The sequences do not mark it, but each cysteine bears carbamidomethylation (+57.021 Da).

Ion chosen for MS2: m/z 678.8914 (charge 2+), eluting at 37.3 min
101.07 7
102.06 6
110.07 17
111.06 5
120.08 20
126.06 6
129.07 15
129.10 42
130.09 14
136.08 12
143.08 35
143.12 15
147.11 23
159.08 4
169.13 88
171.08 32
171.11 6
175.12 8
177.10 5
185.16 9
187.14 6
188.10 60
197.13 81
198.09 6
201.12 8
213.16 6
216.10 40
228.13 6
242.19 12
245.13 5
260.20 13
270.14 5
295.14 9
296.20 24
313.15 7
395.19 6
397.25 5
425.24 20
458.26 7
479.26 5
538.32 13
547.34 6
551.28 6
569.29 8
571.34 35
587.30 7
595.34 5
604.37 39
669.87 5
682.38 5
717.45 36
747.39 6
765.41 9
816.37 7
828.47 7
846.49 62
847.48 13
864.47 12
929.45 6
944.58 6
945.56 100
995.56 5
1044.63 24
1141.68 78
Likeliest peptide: NTPVVELGSTVIK (0.99)
Mods: none; Explained intensity: 75%; Cleavages seen: 9 of 12; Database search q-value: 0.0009; Protein: Acetyl-CoA acetyltransferase (HMP0721_1667, E6MHW2); Neutral mass: 1355.768 Da; Stretches of unproven order: N1-T2, S9-V11
Peak assignments:
101.07 7 ?
102.06 6 imm E
110.07 17 ?
111.06 5 ?
120.08 20 ?
126.06 6 ?
129.07 15 ?
129.10 42 y1-H2O
130.09 14 y1-NH3
136.08 12 ?
143.08 35 ?
143.12 15 internal LG-CO
147.11 23 y1
159.08 4 ?
169.13 88 internal PV-CO
171.08 32 ?
171.11 6 internal LG
175.12 8 ?
177.10 5 ?
185.16 9 internal VI-CO
187.14 6 ?
188.10 60 a2
197.13 81 internal PV
198.09 6 b2-H2O
201.12 8 internal TV
213.16 6 internal VI
216.10 40 b2
228.13 6 ?
242.19 12 y2-H2O
245.13 5 ?
260.20 13 y2
270.14 5 ?
295.14 9 b3-H2O
296.20 24 internal PVV
313.15 7 b3
395.19 6 b4-NH3
397.25 5 internal TPVV
425.24 20 internal PVVE
458.26 7 ?
479.26 5 ?
538.32 13 internal PVVEL
547.34 6 y5
551.28 6 ?
569.29 8 ?
571.34 35 y11²⁺
587.30 7 ?
595.34 5 ?
604.37 39 y6
669.87 5 ?
682.38 5 ?
717.45 36 y7
747.39 6 ?
765.41 9 ?
816.37 7 ?
828.47 7 y8-H2O
846.49 62 y8
847.48 13 ?
864.47 12 ?
929.45 6 ?
944.58 6 ?
945.56 100 y9
995.56 5 ?
1044.63 24 y10
1141.68 78 y11

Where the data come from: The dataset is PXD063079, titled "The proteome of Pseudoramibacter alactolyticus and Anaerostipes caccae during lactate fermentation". The study's record names Anaerostipes caccae and Pseudoramibacter alactolyticus. Sample details: material: cells; time: mid-exponential phase. Digestion protease: trypsin. Fragment spectra were generated by HCD and measured on Q Exactive.